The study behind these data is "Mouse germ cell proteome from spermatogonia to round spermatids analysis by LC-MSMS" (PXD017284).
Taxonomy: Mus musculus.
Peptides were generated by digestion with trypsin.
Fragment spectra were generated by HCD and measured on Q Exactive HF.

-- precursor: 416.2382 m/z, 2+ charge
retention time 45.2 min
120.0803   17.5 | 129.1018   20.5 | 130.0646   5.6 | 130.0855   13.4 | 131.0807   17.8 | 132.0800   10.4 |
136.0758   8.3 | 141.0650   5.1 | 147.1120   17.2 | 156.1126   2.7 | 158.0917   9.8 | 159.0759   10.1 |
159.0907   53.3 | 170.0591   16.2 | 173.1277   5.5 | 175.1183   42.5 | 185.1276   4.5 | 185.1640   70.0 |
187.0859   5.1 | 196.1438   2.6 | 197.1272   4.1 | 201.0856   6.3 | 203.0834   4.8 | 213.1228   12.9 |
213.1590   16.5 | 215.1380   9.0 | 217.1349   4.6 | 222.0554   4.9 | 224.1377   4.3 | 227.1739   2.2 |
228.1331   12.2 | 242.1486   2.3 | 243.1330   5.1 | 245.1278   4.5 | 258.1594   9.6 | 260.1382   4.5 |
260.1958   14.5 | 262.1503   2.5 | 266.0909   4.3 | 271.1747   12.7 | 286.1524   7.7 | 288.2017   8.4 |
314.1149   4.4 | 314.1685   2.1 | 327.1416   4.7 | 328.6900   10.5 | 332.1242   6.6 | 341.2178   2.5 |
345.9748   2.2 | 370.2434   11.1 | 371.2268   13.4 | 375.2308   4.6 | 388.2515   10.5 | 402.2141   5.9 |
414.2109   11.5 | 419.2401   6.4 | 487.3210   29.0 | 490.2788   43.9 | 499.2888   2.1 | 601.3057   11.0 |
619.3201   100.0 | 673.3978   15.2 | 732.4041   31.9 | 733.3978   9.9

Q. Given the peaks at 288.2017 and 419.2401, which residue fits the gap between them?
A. With a residue mass of 131.0405, methionine (M) matches the gap of 131.0384.

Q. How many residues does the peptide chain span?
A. 7 residues long.

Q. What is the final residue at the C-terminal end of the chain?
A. Arginine, i.e. R.

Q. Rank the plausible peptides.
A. VLEAMLR (prob. 0.99)

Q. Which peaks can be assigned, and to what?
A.
158.0917,y1-NH3
175.1183,y1
185.1640,a2
201.0856,int EA
203.0834,int AM
213.1590,b2
215.1380,int LE-CO
243.1330,int LE
271.1747,y2-NH3
288.2017,y2
314.1149,int EAM-H2O
314.1685,int LEA
332.1242,int EAM
402.2141,y3-NH3
419.2401,y3
490.2788,y4
601.3057,y5-H2O
619.3201,y5
732.4041,y6

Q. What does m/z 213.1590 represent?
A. The ion observed at m/z 213.1590 is b2. It represents the first 2 residues (VL), charge 1+.